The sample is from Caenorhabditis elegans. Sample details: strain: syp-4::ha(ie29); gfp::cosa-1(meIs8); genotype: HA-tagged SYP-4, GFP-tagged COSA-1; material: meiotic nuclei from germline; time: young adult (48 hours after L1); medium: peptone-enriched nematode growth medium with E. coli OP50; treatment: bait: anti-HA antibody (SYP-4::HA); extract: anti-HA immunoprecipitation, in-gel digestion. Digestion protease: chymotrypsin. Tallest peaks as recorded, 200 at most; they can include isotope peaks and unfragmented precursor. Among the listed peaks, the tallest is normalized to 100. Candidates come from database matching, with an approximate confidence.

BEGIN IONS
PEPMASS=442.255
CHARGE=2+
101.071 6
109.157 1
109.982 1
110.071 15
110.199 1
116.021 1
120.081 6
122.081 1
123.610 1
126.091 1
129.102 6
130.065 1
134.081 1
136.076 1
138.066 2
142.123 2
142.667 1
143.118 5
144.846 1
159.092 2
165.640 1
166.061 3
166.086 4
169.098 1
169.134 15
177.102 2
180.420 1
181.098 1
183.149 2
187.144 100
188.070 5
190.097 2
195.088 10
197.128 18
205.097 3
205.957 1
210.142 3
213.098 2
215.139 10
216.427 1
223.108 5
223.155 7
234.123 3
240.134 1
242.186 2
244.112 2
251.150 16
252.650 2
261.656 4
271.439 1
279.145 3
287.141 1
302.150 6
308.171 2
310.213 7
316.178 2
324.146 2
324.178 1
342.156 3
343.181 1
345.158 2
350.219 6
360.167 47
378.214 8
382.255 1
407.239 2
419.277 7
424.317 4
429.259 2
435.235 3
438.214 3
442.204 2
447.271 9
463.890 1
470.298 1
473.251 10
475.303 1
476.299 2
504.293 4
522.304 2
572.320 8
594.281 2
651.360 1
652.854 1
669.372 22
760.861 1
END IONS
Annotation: 166.086 y(1), 223.108 y(2), 360.167 y(3), 473.251 y(4), 572.320 y(5), 669.372 y(6), 215.139 b(2), 205.097 y(2)-H2O, 342.156 y(3)-H2O, 197.128 b(2)-H2O, 187.144 a(2), 195.088 internal HG, 223.155 internal IH-CO, 251.150 internal IH, 308.171 internal IHG, 310.213 internal LPV, 350.219 internal VIH, 407.239 internal VIHG, 447.271 internal PVIH, 504.293 internal PVIHG, 110.071 imm(H), 120.081 imm(F)
Top hit: TLPVIHGF
Estimated confidence: very strong
Formula: C43H66N10O10 | Theoretical neutral mass: 882.4963 Da | Share of listed intensity explained: 68% | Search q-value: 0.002 | From protein: Phosphatidylinositol-3-phosphatase SAC1 (sacm-1l, Q93641) | Protein's organism: Caenorhabditis elegans | Neutral mass: 882.495 Da